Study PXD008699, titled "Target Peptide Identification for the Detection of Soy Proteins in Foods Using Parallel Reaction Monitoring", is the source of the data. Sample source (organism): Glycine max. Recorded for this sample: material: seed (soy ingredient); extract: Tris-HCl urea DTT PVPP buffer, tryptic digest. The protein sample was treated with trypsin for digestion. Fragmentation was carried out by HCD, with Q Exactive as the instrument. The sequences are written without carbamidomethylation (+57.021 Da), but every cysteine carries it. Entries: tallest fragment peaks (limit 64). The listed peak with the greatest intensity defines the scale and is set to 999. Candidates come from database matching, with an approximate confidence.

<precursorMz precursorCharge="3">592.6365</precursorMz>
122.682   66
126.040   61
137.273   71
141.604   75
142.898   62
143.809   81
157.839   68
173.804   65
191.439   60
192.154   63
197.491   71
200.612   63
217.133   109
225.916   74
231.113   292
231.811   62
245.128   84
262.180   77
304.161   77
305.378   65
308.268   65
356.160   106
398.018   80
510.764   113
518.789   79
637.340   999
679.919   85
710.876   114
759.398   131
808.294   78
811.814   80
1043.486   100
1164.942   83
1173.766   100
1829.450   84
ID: (pyro)-QFPFPRPPHQKEER - very likely
Modified residues: cyclisation to pyroglutamate on the N-terminus
Chemical formula: C82H118N24O21
Mass error: -1.5 ppm
Matched intensity: 51%
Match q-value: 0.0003
Fragment assignments: y10(2+) at 637.340, a2 at 231.113, y12(2+) at 759.398, y11(2+) at 710.876, y8(2+) at 510.764, internal FP-28 at 217.133, b3 at 356.160, internal FP at 245.128, y2 at 304.161